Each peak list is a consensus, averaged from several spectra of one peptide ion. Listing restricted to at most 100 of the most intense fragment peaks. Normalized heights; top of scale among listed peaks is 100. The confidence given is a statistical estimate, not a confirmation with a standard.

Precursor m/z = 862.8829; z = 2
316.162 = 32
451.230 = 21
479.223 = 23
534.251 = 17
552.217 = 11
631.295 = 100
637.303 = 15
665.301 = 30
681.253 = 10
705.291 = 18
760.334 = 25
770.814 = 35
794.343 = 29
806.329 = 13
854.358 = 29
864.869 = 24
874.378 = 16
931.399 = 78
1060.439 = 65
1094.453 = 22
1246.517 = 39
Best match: IAMYWEGNEPSQDGK, near certain, 99%
Elemental formula: C75H109N19O26S
Monoisotopic mass: 1723.7512 Da
Backbone bonds with an ion: 9 of 14
Residues the ladder does not order: P10-K15
Annotation: 631.295 is y6, 931.399 is y9, 1060.439 is y10, 1246.517 is y11, 770.814 is y13++, 316.162 is b3, 665.301 is b5, 794.343 is b6, 854.358 is prec-NH3++, 760.334 is y7, 479.223 is b4, 1094.453 is b9, 451.230 is a4, 705.291 is y12++, 874.378 is y8, 637.303 is a5, 806.329 is y14++, 552.217 is int. AMYW

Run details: The sample derives from Zea mays. Tandem mass spectra were obtained by CID.